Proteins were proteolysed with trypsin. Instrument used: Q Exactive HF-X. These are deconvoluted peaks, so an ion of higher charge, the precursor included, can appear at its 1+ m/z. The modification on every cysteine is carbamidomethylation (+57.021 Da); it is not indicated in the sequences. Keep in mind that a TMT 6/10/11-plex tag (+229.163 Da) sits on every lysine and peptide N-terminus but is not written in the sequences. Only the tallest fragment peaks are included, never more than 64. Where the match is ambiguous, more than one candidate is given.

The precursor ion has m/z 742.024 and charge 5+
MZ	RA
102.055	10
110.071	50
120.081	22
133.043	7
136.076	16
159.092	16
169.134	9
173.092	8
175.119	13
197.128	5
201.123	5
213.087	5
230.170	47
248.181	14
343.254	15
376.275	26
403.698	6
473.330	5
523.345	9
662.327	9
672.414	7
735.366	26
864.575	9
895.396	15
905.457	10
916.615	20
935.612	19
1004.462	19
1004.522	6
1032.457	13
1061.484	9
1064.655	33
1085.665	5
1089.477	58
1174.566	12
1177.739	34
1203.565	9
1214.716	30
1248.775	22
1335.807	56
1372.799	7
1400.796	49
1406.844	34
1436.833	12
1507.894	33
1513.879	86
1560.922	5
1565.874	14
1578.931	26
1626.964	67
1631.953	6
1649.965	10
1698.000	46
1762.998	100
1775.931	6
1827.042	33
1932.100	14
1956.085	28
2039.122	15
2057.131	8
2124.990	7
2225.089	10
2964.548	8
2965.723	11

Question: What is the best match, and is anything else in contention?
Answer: LQQEKEWLLAEETAATASAIEAMKK - almost certain

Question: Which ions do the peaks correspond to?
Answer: 376.275 -> y1+, 864.575 -> y3+, 935.612 -> y4+, 1064.655 -> y5+, 1177.739 -> y6+, 1248.775 -> y7+, 1335.807 -> y8+, 1406.844 -> y9+, 1507.894 -> y10+, 1578.931 -> y11+, 1649.965 -> y12+, 343.254 -> b1+, 1085.665 -> b5+, 1214.716 -> b6+, 1400.796 -> b7+, 1513.879 -> b8+, 1626.964 -> b9+, 1698.000 -> b10+, 1827.042 -> b11+, 1956.085 -> b12+, 2057.131 -> b13+, 1560.922 -> y11-H2O+, 1631.953 -> y12-H2O+, 2039.122 -> b13-H2O+, 1372.799 -> a7+, 173.092 -> internal TA, 102.055 -> imm. E, 159.092 -> imm. W, 230.170 -> intact tag

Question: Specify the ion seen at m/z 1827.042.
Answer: Peak m/z 1827.042 -> b11+: the first 11 residues (LQQEKEWLLAE), charge 1+.

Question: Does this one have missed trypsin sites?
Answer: The count is 2, after K5 and K24.